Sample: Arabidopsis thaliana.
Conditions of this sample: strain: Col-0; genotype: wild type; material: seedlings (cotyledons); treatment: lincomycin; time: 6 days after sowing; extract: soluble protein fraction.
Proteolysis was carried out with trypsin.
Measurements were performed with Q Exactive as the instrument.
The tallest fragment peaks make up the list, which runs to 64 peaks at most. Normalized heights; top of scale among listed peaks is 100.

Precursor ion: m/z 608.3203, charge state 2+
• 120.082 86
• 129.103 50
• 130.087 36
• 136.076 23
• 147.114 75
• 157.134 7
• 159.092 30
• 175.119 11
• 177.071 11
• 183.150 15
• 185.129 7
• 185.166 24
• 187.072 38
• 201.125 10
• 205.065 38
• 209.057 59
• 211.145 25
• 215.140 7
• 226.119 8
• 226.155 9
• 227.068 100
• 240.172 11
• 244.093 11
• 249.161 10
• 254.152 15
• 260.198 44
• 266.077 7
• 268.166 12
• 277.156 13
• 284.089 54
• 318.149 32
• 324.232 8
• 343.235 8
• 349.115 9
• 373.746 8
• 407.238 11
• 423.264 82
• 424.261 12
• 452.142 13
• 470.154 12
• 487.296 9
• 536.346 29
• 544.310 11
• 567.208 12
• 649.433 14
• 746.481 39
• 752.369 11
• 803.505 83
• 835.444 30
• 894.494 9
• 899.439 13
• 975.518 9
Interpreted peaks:
147.11: y1 +K
260.20: y2 +L
423.26: y3 +Y
536.35: y4 +I
649.43: y5 +L
746.48: y6 +P
373.75: y6 2+
803.51: y7 +G
227.07: b2 +EN(-17.03)
284.09: b3 +G
470.15: b5 +EG
567.21: b6 +P
129.10: y1-H2O
130.09: y1-NH3
209.06: b2-H2O
266.08: b3-H2O
452.14: b5-H2O
183.15: int PL-CO
187.07: int GE
211.15: int PL
244.09: int GEG
249.16: int IY-CO
268.17: int GPL
277.16: int IY
324.23: int PLI
487.30: int PLIY
136.08: imm. Y
Sequence: EN(-17.03)GEGPLIYLK
Conf.: fair